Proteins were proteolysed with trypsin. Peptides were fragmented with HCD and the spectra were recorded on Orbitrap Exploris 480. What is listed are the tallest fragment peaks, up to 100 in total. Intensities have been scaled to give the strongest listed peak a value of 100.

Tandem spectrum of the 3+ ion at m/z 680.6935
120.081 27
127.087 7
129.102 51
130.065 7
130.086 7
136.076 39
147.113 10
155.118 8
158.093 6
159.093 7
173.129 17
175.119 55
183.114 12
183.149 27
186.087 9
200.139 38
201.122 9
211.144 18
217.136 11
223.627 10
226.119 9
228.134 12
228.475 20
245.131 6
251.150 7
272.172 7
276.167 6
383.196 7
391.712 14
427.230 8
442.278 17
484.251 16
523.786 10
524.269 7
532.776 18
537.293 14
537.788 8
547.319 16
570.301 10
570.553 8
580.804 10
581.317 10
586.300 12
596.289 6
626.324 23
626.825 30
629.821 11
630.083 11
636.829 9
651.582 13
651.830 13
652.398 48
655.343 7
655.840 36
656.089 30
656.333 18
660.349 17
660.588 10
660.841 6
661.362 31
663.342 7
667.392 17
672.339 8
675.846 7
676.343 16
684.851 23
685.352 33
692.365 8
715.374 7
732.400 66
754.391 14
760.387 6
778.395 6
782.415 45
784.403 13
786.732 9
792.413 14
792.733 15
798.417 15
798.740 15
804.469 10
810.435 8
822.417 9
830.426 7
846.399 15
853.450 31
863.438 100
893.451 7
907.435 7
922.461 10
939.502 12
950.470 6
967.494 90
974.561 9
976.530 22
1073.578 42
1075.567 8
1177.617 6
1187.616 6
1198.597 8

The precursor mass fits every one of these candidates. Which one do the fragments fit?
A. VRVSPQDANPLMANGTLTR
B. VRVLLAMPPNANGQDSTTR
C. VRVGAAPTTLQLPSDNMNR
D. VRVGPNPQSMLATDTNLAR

A, VRVSPQDANPLMANGTLTR.

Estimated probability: 0.99
Ions assigned:
  120.081 b2-17^2+
  158.093 y1-17
  175.119 y1
  183.149 int. PL-28
  186.087 int. AN
  211.144 int. PL
  217.136 int. LM-28
  226.119 int. PQ
  245.131 int. LM
  276.167 y2
  383.196 b7-17^2+
  391.712 b7^2+
  427.230 b8^2+
  442.278 b4
  484.251 b9^2+
  524.269 b10-17^2+
  532.776 b10^2+
  537.293 y10^2+
  547.319 y5
  580.804 b11-17^2+
  661.362 y6
  667.392 b6
  715.374 y7-17
  732.400 y7
  782.415 b7
  853.450 b8
  863.438 y8
  939.502 a9
  950.470 b9-17
  967.494 b9
  976.530 y9
  1073.578 y10
  1187.616 y11